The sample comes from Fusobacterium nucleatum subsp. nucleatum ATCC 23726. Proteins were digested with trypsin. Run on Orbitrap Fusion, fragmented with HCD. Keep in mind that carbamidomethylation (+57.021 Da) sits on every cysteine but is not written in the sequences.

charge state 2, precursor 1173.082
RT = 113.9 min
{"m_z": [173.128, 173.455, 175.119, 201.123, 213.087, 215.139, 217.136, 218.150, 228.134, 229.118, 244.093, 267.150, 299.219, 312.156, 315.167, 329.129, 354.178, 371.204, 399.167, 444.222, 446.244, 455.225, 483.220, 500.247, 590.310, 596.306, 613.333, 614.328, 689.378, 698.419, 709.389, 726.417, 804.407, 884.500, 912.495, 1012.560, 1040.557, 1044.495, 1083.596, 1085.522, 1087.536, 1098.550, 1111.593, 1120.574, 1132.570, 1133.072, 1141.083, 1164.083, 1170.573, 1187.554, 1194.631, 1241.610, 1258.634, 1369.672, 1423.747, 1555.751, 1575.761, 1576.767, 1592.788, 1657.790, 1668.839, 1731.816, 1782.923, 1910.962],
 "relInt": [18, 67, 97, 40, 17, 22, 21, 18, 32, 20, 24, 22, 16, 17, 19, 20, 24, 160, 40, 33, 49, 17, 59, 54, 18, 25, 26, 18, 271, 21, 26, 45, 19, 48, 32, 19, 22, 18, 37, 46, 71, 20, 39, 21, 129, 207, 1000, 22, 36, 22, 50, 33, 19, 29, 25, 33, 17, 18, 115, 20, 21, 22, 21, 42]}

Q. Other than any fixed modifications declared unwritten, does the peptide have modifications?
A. Yes. Modification list: oxidation on M10.

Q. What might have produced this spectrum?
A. RVDEILWQAM[Oxidation]PWDVMGGVAR - very high

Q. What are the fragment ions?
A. 175.119 is y1; 590.310 is y6; 689.378 is y7; 804.407 is y8; 1087.536 is y10; 371.204 is b3; 500.247 is b4; 613.333 is b5; 726.417 is b6; 912.495 is b7; 1040.557 is b8; 1111.593 is b9; 1258.634 is b10; 1170.573 is y11-CH4SO; 1369.672 is y13-CH4SO; 1555.751 is y14-CH4SO; 1668.839 is y15-CH4SO; 1910.962 is y17-CH4SO; 354.178 is b3-NH3; 483.220 is b4-NH3; 596.306 is b5-NH3; 709.389 is b6-NH3; 1194.631 is b10-CH4SO; 1241.610 is b10-NH3; 1592.788 is b13-CH4SO; 698.419 is a6; 884.500 is a7; 1012.560 is a8; 1083.596 is a9; 1141.083 is parent-CH4SO++; 1164.083 is parent-H2O++; 228.134 is int. GVA; 399.167 is int. PWD

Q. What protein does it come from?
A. Urocanate hydratase (hutU, D5RDU2), residues 611 to 630.

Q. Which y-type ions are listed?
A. y1, y6, y7, y8 and y10.

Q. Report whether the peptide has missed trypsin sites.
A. 1 missed, following R1.

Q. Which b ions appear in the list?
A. b3, b4, b5, b6, b7, b8, b9 and b10.